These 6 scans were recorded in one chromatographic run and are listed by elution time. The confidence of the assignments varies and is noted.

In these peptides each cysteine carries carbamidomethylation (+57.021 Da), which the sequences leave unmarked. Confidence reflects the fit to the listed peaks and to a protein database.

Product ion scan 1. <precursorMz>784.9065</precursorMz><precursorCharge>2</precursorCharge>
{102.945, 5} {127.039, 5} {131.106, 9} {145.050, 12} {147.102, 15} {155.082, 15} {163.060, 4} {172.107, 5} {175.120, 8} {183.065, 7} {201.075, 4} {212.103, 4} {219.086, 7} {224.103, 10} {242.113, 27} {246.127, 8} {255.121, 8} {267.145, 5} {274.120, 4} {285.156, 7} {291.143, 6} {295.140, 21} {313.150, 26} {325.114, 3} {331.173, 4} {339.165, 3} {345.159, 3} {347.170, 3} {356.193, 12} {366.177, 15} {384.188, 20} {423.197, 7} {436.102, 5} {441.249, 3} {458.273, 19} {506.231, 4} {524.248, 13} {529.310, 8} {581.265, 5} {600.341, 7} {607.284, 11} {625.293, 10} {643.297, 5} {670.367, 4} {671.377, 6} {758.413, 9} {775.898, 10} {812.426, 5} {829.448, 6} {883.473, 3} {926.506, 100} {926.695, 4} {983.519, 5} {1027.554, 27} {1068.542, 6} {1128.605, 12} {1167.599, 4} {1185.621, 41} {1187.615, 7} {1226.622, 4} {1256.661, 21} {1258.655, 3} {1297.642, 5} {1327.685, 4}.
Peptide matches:
1. PGSAAGTTPASAAAPVSR: 0.99
Elemental formula: C65H109N21O24
Bond coverage: 14 of 17
Species: Chlamydomonas reinhardtii
Observed mass: 1567.798 Da
Stretches of unproven order: P1-G2, P15-S17
Peak labels:
  175.120 y1
  458.273 y4
  529.310 y5
  600.341 y6
  671.377 y7
  758.413 y8
  829.448 y9
  926.506 y10
  1027.554 y11
  1128.605 y12
  1185.621 y13
  1256.661 y14
  1327.685 y15
  155.082 b2
  242.113 b3
  313.150 b4
  384.188 b5
  643.297 b8
  441.249 y4-NH3
  812.426 y9-NH3
  1167.599 y13-H2O
  224.103 b3-H2O
  295.140 b4-H2O
  366.177 b5-H2O
  423.197 b6-H2O
  524.248 b7-H2O
  625.293 b8-H2O
  285.156 a4
  356.193 a5
  775.898 p-H2O++

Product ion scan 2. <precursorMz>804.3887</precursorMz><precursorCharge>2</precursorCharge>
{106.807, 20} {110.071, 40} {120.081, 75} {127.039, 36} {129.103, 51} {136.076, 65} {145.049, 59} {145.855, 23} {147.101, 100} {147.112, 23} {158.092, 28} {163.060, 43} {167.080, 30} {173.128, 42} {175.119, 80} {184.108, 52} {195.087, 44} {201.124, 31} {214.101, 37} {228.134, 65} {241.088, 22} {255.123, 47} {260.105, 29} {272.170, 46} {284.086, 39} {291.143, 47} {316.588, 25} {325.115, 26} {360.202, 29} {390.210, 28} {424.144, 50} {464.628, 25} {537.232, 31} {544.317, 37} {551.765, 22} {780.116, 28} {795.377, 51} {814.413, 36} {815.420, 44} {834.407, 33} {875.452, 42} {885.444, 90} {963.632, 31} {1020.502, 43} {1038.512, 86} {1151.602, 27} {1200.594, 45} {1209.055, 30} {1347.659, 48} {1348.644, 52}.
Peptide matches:
1. QMFDSLAQGQAASPR via the M+1 peak: 0.85
Elemental formula: C67H107N21O23S
Bond coverage: 6 of 14
Species: Chlamydomonas reinhardtii
Observed mass: 1606.763 Da (M+1 peak)
Stretches of unproven order: Q1-M2, D4-L6, Q8-S13
Peak labels:
  175.119 y1
  272.170 y2
  814.413 y8
  885.444 y9
  1200.594 y12
  1347.659 y13
  260.105 b2
  158.092 y1-NH3
  795.377 p-NH3++
  120.081 F immonium
  815.420 y8 13C

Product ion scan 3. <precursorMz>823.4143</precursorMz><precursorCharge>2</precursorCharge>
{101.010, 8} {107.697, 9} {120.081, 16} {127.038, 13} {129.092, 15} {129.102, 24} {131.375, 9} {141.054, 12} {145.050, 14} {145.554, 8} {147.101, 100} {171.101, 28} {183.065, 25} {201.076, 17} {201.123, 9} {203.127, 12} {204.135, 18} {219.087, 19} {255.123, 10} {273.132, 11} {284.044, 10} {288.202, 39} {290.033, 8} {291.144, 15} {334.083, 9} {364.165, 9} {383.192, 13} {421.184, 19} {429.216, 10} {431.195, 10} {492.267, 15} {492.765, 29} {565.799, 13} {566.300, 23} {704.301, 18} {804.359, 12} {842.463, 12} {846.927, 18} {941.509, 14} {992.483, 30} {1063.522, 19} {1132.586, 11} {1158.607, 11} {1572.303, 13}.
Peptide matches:
1. NRDPFLVVGPEGCGK via the M+1 peak: 0.85
Elemental formula: C71H113N21O22S
Bond coverage: 5 of 14
Observed mass: 1644.814 Da (M+1 peak)
Stretches of unproven order: N1-V7, G9-E11, G14-K15
Peak labels:
  204.135 y2
  364.165 y3
  421.184 y4
  704.301 y7
  842.463 b7
  941.509 b8
  129.102 y1-H2O
  120.081 F immonium

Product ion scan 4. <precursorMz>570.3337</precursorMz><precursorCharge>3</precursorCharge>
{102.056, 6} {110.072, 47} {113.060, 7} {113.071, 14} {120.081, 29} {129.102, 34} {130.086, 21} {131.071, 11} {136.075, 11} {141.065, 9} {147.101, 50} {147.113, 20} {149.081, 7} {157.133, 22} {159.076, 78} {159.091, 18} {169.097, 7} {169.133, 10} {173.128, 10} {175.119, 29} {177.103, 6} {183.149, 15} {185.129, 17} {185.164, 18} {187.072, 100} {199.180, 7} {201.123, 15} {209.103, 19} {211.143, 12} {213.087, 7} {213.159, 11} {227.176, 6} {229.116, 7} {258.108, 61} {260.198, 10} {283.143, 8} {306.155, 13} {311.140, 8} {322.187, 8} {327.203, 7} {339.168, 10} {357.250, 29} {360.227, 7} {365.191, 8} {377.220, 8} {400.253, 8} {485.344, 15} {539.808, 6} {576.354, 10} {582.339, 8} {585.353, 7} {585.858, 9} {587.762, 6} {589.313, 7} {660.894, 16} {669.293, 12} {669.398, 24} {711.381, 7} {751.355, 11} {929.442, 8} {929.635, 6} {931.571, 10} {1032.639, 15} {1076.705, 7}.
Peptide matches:
1. DAALPAHTSIFVKPIK via the M+1 peak: 0.99
Elemental formula: C80H130N20O21
Bond coverage: 9 of 15
Species: Chlamydomonas reinhardtii
Observed mass: 1707.979 Da (M+1 peak)
Stretches of unproven order: D1-A2, P5-A6, T8-V12
Peak labels:
  147.113 y1
  260.198 y2
  357.250 y3
  485.344 y4
  1032.639 y9
  585.353 y10++
  669.398 y12++
  187.072 b2
  258.108 b3
  129.102 y1-H2O
  130.086 y1-NH3
  576.354 y10-H2O++
  660.894 y12-NH3++
  159.076 a2
  157.133 internal AL-CO
  169.097 internal PA
  173.128 internal SI-CO
  183.149 internal LP-CO
  185.129 internal AL
  201.123 internal SI
  209.103 internal AH
  211.143 internal LP
  306.155 internal PAH
  360.227 internal IFV
  110.072 H immonium
  120.081 F immonium
  585.858 y10++ 13C

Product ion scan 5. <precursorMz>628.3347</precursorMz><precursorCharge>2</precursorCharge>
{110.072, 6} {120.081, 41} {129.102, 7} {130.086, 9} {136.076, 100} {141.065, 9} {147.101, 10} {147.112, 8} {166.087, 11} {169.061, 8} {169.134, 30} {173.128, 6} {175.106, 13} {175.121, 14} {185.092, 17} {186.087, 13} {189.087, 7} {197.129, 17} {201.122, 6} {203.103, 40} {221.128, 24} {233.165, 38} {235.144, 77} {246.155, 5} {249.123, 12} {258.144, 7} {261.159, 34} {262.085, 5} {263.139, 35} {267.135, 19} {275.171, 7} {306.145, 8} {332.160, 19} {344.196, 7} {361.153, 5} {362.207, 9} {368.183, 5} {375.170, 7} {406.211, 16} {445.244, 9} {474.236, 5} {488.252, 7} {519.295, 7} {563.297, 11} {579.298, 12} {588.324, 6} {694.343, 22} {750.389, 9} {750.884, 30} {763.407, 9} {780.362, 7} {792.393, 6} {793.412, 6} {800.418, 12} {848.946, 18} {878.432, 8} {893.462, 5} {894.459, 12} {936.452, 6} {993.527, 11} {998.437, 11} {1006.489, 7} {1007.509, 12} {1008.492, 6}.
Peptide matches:
1. YVVTCIIMQK via the M+1 peak: 0.99
Elemental formula: C56H95N13O15S2
Bond coverage: 6 of 9
Species: Chlamydomonas reinhardtii
Observed mass: 1254.655 Da (M+1 peak)
Stretches of unproven order: Y1-V2, T4-I6
Peak labels:
  147.112 y1
  275.171 y2
  406.211 y3
  519.295 y4
  893.462 y7
  263.139 b2
  362.207 b3
  129.102 y1-H2O
  130.086 y1-NH3
  258.144 y2-NH3
  488.252 y8-NH3++
  344.196 b3-H2O
  445.244 b4-H2O
  235.144 a2
  361.153 internal VTC
  375.170 internal TCI
  474.236 internal VTCI
  136.076 Y immonium
  894.459 y7 13C

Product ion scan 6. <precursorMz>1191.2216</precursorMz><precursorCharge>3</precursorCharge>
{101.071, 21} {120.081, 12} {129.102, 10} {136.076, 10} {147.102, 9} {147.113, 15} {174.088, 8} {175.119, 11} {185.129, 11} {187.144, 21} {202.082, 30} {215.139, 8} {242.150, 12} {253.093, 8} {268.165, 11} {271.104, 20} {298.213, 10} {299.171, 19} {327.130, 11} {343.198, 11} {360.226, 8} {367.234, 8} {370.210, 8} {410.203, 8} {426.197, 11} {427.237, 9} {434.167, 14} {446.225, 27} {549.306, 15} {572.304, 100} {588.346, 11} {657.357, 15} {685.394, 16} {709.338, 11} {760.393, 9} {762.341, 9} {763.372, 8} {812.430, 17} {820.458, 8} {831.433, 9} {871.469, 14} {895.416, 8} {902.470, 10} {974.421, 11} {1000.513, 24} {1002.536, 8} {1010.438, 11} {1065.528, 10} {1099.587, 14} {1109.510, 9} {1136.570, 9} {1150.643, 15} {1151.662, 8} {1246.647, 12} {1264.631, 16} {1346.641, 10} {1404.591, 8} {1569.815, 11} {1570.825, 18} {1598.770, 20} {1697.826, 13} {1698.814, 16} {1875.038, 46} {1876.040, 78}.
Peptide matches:
1. AIGGGAGAARHHPQPFWAPNASGPVGGCMPSTN(+0.98)GER via the M+1 peak: 0.40
2. AIGGGAGAARHHPQPFWAPN(+0.98)ASGPVGGCMPSTNGER via the M+1 peak: 0.15
Observed mass: 3570.643 Da (M+1 peak)
Peak labels for the leading candidate:
  175.119 y1
  185.129 b2
  242.150 b3
  299.171 b4
  1136.570 b13-NH3
  1264.631 b14-NH3
  101.071 Q immonium
  120.081 F immonium

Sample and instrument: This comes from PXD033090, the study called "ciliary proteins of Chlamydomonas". Source organism: Chlamydomonas reinhardtii. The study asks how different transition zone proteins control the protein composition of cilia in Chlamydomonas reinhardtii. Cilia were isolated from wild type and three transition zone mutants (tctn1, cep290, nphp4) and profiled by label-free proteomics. Sample conditions: strain: 21gr (CC-1690, mt+); genotype: wild type; material: cilia. Proteins were cut into peptides with trypsin. Mass spectrometer Q Exactive HF, fragmentation HCD.